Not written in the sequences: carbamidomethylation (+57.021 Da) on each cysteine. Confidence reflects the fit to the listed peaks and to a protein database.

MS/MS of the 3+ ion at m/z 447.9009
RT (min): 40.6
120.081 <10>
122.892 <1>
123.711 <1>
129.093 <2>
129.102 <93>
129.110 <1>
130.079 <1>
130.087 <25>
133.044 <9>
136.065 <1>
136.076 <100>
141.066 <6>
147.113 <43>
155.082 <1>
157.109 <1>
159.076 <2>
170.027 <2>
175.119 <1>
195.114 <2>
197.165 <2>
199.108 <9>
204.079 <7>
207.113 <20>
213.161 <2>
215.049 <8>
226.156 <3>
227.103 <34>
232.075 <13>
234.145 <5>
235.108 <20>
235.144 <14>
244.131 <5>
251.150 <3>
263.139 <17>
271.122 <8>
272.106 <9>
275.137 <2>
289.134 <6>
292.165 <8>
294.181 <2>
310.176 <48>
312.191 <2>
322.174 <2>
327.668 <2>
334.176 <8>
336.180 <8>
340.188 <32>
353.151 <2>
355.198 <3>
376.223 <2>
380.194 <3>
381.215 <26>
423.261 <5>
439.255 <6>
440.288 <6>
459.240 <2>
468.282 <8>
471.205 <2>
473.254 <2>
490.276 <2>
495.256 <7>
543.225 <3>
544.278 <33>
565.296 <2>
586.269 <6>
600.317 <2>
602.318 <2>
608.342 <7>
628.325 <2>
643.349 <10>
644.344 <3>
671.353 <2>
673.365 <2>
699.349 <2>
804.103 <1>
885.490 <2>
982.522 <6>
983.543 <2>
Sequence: ACKPEIVYAYK
Chance of being right: 99%
Alternatives: none found
Modified residues: only the fixed ones
Molecular formula: C62H96N14O17S
Calculated mass: 1340.6799 Da
Mass error: +0.8 ppm
Intensity explained: 81%
Bond coverage: 8 of 10
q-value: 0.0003
Precursor neutral mass: 1340.681 Da
Stretches of unproven order: A1-C2, P4-E5
Matched peaks: 129.102 y1-18, 130.087 y1-17, 133.044 imm C(cam), 136.076 imm Y, 147.113 y1, 199.108 internal PE-28, 204.079 a2, 207.113 internal YA-28, 213.161 internal IV, 226.156 internal KP, 227.103 internal PE, 232.075 b2, 235.108 internal YA, 235.144 internal VY-28, 263.139 internal VY, 289.134 internal CK, 292.165 y2-18, 310.176 y2, 322.174 y5(2+), 334.176 internal VYA, 340.188 internal PEI, 355.198 internal KPE, 376.223 internal IVY, 381.215 y3, 439.255 internal PEIV, 468.282 internal KPEI, 544.278 y4, 586.269 b5, 602.318 internal PEIVY, 643.349 y5, 671.353 p(2+), 699.349 b6, 982.522 y8

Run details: The protein sample was treated with trypsin for digestion. Which instrument and fragmentation? Q Exactive and HCD.